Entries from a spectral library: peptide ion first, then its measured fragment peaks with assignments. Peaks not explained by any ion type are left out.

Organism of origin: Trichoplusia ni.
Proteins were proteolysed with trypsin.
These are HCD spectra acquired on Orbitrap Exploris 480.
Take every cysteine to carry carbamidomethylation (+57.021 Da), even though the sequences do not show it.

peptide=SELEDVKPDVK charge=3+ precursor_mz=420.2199
129.102	100	y1-H2O
130.086	30	y1-NH3
147.113	54	y1
189.087	68	a2
217.082	36	b2
228.170	9	y2-H2O
246.181	64	y2
312.155	8	b3-H2O
343.218	5	y6^2+
358.161	18	int(LED)
361.208	29	y3
440.248	7	y4-H2O
456.246	8	y8-H2O^2+
457.230	6	int(LEDV)
458.261	36	y4
465.250	12	y8^2+
521.792	5	y9^2+
586.356	12	y5
685.423	9	y6
800.450	27	y7
929.494	11	y8
Probability correct: 0.90

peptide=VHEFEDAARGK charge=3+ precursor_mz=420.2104
120.081	55	imm(F)
129.102	81	y1-H2O
130.086	24	y1-NH3
147.113	15	y1
204.134	14	y2
209.140	34	a2
237.135	100	b2
249.097	10	int(HE-H2O)
251.658	88	y5^2+
267.108	20	int(HE)
309.171	15	y6^2+
360.236	15	y3
364.689	28	y7-H2O^2+
366.177	33	b3
373.693	11	y7^2+
387.187	96	y10^3+
396.165	13	int(HEF-H2O)
414.178	26	int(HEF)
431.271	69	y4
447.228	16	y8^2+
502.309	53	y5
502.743	24	y9-H2O^2+
513.247	24	b4
580.279	36	y10^2+
617.337	100	y6
728.370	21	y7-H2O
746.380	45	y7
757.319	14	b6
893.444	21	y8
Probability correct: 0.99